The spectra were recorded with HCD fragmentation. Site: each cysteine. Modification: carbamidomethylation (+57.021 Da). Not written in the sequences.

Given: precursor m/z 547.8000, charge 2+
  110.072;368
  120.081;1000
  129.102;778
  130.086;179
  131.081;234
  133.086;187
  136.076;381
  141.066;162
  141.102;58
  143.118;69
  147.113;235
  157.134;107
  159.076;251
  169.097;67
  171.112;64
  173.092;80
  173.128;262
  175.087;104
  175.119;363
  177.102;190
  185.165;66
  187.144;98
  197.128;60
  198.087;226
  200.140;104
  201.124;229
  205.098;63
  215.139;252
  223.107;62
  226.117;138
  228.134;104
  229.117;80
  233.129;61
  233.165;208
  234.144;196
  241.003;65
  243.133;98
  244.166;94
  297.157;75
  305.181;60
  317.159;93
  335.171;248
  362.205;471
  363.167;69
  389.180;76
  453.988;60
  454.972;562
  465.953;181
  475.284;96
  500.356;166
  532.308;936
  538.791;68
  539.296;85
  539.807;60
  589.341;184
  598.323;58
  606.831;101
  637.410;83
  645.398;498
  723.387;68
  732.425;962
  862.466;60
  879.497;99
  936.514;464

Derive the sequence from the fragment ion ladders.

Converting the precursor at m/z 547.8000 (2+) to neutral mass gives 1093.585 Da.

Start at 19.018 (water plus a proton) and follow the y series from the C-terminus:
y1 147.113: +128.095 = K
y2 234.144: +87.031 = S
y3 305.181: +71.037 = A
y4 362.205: +57.024 = G
y5 475.284: +113.079 = L/I
y6 532.308: +57.024 = G
y7 645.398: +113.090 = L/I
y8 732.425: +87.027 = S
y9 879.497: +147.072 = F
y10 936.514: +57.017 = G
Beyond the last y ion, up to the whole peptide (MH+): 158.08 = a gap that may be A + S, or G + T (this step gives no order)

b series, read from the N-terminus, starting from a proton (1.007):
b2 159.076: +158.069 = a gap that may be A + S, or G + T (this step gives no order)
b4 363.167: +204.091 = a gap that may be F + G (this step gives no order)

From these steps alone: (158.069 Da)GFSLGLGASK. Any L could be I.

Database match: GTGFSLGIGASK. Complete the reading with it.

158.069 Da is GT, whose residues add up to 158.069.
Whole peptide: calculated 1093.577 Da, measured 1093.585.

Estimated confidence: probable
Fragment matches: 147.113 y1 +K, 234.144 y2 +S, 305.181 y3 +A, 362.205 y4 +G, 475.284 y5 +I, 532.308 y6 +G, 645.398 y7 +L, 732.425 y8 +S, 879.497 y9 +F, 936.514 y10 +G, 159.076 b2 +GT, 363.167 b4 +GF, 129.102 y1-H2O, 130.086 y1-NH3, 862.466 y9-NH3, 141.066 b2-H2O, 198.087 b3-H2O, 131.081 a2, 335.171 a4, 538.791 precursor-H2O²⁺, 143.118 int LG-CO, 171.112 int LG, 173.128 int SL-CO, 177.102 int GF-CO, 201.124 int SL, 205.098 int GF, 228.134 int GIG, 120.081 immonium F, 539.296 precursor-H2O²⁺ isotope